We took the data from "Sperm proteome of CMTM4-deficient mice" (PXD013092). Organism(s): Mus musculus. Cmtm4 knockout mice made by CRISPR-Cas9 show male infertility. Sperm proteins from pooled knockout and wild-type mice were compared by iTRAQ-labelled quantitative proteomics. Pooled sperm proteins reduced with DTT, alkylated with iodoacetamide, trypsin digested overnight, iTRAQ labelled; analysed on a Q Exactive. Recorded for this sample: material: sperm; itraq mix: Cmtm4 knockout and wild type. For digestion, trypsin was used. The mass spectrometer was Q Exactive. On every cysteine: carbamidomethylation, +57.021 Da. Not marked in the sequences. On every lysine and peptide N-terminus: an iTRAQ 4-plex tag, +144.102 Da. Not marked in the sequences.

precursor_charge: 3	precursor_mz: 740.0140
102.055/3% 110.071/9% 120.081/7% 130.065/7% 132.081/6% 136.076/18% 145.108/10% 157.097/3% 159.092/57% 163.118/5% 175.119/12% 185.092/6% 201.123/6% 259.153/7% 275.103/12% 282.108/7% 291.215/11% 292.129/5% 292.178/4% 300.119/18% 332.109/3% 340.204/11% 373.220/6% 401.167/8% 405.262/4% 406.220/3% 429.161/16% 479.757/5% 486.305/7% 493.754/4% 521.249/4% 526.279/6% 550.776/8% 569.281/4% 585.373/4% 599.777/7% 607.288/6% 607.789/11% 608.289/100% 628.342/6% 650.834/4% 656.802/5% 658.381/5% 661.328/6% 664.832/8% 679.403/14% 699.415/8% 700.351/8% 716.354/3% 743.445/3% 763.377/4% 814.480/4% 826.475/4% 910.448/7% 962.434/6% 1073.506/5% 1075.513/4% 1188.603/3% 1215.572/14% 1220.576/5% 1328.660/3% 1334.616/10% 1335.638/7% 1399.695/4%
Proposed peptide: KFDFCNDIAVPSDEWS [confident]
Modifications: only the fixed ones
Monoisotopic mass: 2217.0292 Da
Precursor error: -4.1 ppm
Matched intensity: 55%
Backbone bonds with an ion: 8 of 15
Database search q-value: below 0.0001
Precursor neutral mass: 2217.020 Da
Fragment matches: 102.055: imm. E; 120.081: imm. F; 145.108: tag ion; 157.097: internal PS-CO; 159.092: imm. W; 185.092: internal PS; 282.108: internal PSD-H2O; 292.129: y2; 300.119: internal PSD; 332.109: internal SDE; 340.204: b3++; 429.161: internal PSDE; 493.754: b5++; 550.776: b6++; 599.777: b7-NH3++; 608.289: b7++; 664.832: b8++; 679.403: b3; 700.351: b9++; 826.475: b4; 1215.572: b7; 1328.660: b8; 1399.695: b9